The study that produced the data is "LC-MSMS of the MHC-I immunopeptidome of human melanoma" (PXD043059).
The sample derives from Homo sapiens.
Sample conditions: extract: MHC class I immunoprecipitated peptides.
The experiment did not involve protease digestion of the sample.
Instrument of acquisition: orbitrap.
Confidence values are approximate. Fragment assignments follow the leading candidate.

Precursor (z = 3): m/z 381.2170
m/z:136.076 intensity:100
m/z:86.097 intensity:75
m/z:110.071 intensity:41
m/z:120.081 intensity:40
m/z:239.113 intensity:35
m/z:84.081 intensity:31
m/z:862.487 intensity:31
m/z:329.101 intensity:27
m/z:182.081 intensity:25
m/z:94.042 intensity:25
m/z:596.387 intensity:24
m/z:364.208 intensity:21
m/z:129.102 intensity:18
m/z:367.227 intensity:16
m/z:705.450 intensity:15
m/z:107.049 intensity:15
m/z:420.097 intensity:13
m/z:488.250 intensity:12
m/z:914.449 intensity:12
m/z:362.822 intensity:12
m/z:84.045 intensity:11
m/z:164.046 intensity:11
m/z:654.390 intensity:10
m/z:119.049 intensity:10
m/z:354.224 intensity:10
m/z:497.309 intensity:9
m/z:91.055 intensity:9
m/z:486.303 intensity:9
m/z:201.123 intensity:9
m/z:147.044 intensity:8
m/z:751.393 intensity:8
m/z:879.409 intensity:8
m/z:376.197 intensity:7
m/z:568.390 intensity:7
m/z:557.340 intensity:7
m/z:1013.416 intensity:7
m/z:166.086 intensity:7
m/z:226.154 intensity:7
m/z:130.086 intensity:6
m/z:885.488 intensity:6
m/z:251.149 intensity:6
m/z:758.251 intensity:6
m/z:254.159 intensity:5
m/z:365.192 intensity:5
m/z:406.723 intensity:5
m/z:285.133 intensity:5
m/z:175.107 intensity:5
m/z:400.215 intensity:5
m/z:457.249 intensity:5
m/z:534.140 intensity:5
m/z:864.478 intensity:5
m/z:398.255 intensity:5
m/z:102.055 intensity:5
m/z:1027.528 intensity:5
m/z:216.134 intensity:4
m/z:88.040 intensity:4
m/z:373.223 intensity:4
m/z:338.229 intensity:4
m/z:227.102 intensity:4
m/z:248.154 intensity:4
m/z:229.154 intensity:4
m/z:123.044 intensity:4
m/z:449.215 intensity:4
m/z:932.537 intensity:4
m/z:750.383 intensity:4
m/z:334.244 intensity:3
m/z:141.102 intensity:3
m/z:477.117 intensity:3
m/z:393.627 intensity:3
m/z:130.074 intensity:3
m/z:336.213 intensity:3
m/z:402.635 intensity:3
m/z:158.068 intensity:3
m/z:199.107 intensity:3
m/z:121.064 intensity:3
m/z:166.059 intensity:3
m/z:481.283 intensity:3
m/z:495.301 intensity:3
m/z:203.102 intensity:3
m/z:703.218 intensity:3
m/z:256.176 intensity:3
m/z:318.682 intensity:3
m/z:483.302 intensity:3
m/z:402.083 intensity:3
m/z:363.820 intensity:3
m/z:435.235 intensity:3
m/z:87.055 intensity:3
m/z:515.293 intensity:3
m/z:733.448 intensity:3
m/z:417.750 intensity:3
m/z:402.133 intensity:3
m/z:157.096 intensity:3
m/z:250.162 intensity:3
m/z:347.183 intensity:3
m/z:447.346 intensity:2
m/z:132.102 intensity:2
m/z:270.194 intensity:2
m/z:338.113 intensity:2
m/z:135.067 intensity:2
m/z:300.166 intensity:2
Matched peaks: imm(L/I) = 86.097, imm(F) = 120.081, imm(K-NH3) = 84.081, b4 = 488.250, y6 = 654.390, y4 = 486.303, y5 = 557.340, b2 = 226.154, b7^2+ = 406.723, b8^2+ = 457.249, imm(D) = 88.040, b3 = 373.223, y2 = 229.154, y1 = 132.102
Candidate peptides:
- KPFDPARTPL	99%
Molecular formula: C53H84N14O14; Source protein: Breast cancer anti-estrogen resistance protein 1 (BCAR1, P56945); Neutral mass: 1140.629 Da; Order not fixed by the main ion series: K1-P2